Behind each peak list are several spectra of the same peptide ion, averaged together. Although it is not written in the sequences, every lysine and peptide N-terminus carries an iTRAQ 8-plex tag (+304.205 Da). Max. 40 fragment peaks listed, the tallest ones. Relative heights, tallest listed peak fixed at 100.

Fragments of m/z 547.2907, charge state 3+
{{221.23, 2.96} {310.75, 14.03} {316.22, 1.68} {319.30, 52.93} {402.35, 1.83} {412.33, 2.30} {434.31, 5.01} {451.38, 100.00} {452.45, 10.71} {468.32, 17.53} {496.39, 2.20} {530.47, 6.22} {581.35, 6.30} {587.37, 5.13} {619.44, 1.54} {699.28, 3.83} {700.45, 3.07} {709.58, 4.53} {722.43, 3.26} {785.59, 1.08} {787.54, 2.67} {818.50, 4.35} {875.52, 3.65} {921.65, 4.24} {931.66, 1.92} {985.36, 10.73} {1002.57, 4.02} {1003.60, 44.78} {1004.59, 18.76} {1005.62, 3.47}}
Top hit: YYADGEWK (very high)
Elemental formula: C63[13C]14H110N16[15N]2O21
Matched intensity: 77%
Species: Arabidopsis thaliana
Residues whose order the peaks leave open: Y2-D4, G5-E6
Fragment matches:
{{221.23, 2.96}(?) {310.75, 14.03}(?) {316.22, 1.68}(?) {319.30, 52.93}(y2²⁺) {402.35, 1.83}(?) {412.33, 2.30}(y4²⁺) {434.31, 5.01}(y1-NH3) {451.38, 100.00}(y1) {452.45, 10.71}(y1 isotope) {468.32, 17.53}(b1) {496.39, 2.20}(y6-H2O²⁺) {530.47, 6.22}(?) {581.35, 6.30}(?) {587.37, 5.13}(?) {619.44, 1.54}(y2-H2O) {699.28, 3.83}(?) {700.45, 3.07}(?) {709.58, 4.53}(?) {722.43, 3.26}(?) {785.59, 1.08}(?) {787.54, 2.67}(?) {818.50, 4.35}(?) {875.52, 3.65}(?) {921.65, 4.24}(?) {931.66, 1.92}(?) {985.36, 10.73}(b6-H2O) {1002.57, 4.02}(?) {1003.60, 44.78}(b6) {1004.59, 18.76}(b6 isotope) {1005.62, 3.47}(?)}

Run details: Species sampled: Arabidopsis thaliana. Spectra were acquired by CID fragmentation. MS2 resolution: low (0.5 m/z tolerance).